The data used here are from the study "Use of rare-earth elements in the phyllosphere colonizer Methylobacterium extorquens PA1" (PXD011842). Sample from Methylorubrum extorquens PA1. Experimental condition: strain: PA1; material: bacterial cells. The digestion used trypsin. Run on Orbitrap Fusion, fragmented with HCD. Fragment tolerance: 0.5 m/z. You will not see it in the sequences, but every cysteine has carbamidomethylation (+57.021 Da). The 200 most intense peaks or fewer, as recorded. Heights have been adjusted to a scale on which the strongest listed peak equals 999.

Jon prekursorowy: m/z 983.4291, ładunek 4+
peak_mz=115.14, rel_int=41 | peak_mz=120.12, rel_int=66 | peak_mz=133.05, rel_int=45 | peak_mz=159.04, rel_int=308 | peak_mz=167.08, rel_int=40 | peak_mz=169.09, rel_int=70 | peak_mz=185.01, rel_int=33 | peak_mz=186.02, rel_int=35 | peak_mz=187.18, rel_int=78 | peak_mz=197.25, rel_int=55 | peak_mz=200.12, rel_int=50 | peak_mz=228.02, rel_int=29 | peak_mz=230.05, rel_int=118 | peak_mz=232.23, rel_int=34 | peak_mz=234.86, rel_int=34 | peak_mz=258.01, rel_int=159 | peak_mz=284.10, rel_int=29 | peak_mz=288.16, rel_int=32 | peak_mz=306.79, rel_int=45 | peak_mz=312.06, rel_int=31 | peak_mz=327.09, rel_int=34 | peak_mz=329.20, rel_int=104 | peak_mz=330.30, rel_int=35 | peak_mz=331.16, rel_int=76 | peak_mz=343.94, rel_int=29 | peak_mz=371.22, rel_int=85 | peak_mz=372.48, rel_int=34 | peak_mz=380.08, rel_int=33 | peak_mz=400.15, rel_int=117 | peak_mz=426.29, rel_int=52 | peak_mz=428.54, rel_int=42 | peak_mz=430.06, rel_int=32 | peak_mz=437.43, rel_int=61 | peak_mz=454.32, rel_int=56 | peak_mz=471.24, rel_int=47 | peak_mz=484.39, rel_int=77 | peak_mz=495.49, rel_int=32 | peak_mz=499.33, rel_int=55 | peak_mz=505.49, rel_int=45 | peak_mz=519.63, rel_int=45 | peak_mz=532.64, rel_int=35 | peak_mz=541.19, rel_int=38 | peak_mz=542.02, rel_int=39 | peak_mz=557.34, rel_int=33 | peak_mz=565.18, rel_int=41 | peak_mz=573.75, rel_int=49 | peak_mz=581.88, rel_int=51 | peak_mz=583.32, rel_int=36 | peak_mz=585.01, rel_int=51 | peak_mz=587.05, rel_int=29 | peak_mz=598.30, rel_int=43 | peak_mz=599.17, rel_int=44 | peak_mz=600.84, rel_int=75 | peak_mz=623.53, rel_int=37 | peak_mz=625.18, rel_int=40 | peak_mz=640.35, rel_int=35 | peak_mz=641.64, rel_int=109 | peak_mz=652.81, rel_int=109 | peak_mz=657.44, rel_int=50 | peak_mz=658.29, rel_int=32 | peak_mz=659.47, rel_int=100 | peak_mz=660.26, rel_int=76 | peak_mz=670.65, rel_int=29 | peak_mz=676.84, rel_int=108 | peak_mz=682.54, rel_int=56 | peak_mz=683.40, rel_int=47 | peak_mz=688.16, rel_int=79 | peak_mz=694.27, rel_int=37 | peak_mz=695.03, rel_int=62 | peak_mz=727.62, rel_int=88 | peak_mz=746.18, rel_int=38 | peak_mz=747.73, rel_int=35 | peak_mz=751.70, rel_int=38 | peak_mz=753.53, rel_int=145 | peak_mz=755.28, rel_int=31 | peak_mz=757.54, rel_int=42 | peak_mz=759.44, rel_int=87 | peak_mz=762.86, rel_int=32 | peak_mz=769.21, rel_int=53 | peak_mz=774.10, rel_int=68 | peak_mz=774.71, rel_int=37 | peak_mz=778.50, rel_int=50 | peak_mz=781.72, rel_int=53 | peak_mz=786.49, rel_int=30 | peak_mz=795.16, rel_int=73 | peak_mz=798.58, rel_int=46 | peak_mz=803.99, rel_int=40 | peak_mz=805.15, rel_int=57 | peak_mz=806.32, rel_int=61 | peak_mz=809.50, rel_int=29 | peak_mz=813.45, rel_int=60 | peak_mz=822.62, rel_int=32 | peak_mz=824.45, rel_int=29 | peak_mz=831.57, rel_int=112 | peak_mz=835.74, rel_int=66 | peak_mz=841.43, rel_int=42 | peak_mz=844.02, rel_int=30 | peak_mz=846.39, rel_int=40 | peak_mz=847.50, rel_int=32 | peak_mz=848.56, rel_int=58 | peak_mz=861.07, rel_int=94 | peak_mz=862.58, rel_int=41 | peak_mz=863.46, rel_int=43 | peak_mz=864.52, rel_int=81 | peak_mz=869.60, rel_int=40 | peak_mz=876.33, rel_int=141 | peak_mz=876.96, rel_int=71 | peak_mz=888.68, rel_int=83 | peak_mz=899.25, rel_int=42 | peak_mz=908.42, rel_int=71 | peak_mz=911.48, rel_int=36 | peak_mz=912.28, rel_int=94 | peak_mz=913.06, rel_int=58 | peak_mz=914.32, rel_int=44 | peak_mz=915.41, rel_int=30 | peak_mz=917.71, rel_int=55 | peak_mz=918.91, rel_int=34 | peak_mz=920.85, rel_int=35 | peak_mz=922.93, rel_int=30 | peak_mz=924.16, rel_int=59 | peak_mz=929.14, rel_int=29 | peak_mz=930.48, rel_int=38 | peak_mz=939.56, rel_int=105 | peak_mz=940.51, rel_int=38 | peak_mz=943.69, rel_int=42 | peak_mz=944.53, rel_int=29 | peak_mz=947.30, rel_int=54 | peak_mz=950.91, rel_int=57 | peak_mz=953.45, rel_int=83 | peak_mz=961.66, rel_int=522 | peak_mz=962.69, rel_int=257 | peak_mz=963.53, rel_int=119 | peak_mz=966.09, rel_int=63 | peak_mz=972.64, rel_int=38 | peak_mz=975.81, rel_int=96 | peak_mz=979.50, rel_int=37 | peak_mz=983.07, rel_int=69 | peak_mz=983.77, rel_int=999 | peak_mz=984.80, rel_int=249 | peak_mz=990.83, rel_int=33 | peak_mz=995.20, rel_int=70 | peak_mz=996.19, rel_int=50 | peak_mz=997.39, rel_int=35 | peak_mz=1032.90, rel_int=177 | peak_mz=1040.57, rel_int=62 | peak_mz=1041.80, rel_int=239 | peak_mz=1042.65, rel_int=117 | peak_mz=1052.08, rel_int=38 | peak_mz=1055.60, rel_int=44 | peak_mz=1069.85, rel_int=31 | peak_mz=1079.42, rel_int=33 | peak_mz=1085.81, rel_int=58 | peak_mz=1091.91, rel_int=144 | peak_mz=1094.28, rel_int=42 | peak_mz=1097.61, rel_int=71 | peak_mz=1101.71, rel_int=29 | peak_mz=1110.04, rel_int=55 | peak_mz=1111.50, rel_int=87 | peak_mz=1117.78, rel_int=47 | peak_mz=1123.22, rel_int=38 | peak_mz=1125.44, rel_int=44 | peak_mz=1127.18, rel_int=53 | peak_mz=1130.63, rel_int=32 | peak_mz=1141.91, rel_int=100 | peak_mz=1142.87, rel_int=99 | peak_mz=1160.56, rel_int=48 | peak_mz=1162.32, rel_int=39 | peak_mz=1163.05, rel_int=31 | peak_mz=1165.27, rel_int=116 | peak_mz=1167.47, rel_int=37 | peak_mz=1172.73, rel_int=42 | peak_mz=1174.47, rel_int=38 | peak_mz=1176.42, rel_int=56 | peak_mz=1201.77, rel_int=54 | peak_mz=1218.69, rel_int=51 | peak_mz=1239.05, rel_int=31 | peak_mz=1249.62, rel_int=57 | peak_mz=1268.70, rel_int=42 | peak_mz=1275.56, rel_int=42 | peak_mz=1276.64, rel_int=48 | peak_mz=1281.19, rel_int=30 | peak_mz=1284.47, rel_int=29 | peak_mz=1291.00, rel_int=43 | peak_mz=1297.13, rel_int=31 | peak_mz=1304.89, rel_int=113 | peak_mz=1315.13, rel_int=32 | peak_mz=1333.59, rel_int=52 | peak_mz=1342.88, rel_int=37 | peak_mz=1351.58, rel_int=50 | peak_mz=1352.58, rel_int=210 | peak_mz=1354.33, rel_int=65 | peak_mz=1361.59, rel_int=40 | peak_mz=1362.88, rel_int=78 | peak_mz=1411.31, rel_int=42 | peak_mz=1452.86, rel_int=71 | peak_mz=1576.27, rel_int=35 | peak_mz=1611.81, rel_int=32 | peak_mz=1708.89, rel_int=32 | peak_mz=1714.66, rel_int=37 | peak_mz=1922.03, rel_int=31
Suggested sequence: SVSMACMHCTDAPCAAVCPVNCFYTTADAVVLHSK - 0.99
Elemental formula: C163H256N46O53S7; Monoisotopic mass: 3929.6796 Da; Precursor mass error: +2.0 ppm; From protein: Formate dehydrogenase (fdh3B, Q84FZ7); Species: Methylorubrum extorquens; Precursor neutral mass: 3929.687 Da
Fragment matches:
- 371.22: y3
- 484.39: y4
- 682.54: y6
- 753.53: y7
- 939.56: y9
- 1040.57: y10
- 1611.81: y14
- 863.46: y15^2+
- 1922.03: y17
- 961.66: y17^2+
- 641.64: y17^3+
- 1041.80: y18^2+
- 1162.32: y21^2+
- 1291.00: y23^2+
- 861.07: y23^3+
- 1176.42: y31^3+
- 187.18: b2
- 1165.27: b10
- 1351.58: b12
- 1160.56: b21^2+
- 1708.89: y15-17
- 169.09: b2-18
- 1333.59: b12-18
- 159.04: a2
- 1032.90: y18-18^2+ or y18-17^2+
- 120.12: immonium F
- 940.51: y9 13C